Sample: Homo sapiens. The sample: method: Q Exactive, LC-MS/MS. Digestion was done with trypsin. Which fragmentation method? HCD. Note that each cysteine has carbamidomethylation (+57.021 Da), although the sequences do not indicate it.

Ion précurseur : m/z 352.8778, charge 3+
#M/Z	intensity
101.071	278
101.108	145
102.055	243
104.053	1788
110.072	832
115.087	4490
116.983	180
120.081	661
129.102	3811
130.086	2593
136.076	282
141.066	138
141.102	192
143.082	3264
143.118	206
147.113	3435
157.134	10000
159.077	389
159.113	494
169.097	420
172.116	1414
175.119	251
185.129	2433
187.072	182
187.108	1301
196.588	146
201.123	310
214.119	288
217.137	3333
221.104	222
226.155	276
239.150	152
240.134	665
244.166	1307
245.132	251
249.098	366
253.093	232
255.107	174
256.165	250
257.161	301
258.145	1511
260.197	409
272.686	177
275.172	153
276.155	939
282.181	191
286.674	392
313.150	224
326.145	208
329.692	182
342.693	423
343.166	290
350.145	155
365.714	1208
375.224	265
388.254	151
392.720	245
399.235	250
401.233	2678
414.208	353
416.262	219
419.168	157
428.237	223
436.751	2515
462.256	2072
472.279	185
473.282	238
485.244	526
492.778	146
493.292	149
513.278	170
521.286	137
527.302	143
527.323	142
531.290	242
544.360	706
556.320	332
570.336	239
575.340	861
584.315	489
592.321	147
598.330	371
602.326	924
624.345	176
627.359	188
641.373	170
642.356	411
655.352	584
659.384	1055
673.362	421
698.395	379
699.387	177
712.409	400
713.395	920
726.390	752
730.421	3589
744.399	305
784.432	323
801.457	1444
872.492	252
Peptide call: ALAAADRLQK [0.99]
Molecular formula: C45H81N15O14
Calculated monoisotopic mass: 1055.6087 Da
Error: +2.7 ppm
Protein: Ubiquitin-like modifier-activating enzyme ATG7 (ATG7, O95352)
Taxon: Homo sapiens
Neutral mass: 1055.612 Da
Annotation: 101.071 [immonium Q]; 101.108 [immonium K]; 115.087 [internal AA-CO]; 129.102 [y1-H2O]; 130.086 [y1-NH3]; 143.082 [internal AA]; 147.113 [y1]; 157.134 [a2]; 159.077 [internal AD-CO]; 185.129 [b2]; 187.072 [internal AD]; 214.119 [internal AAA]; 256.165 [b3]; 257.161 [y2-H2O]; 258.145 [y2-NH3]; 275.172 [y2]; 365.714 [y6++]; 388.254 [y3]; 392.720 [y7-NH3++]; 401.233 [y7++]; 414.208 [internal AADR]; 428.237 [y8-NH3++]; 436.751 [y8++]; 493.292 [y9++]; 513.278 [internal DRLQ]; 544.360 [y4]; 641.373 [y5-H2O]; 642.356 [y5-NH3]; 659.384 [y5]; 712.409 [y6-H2O]; 713.395 [y6-NH3]; 730.421 [y6]; 784.432 [y7-NH3]; 801.457 [y7]; 872.492 [y8]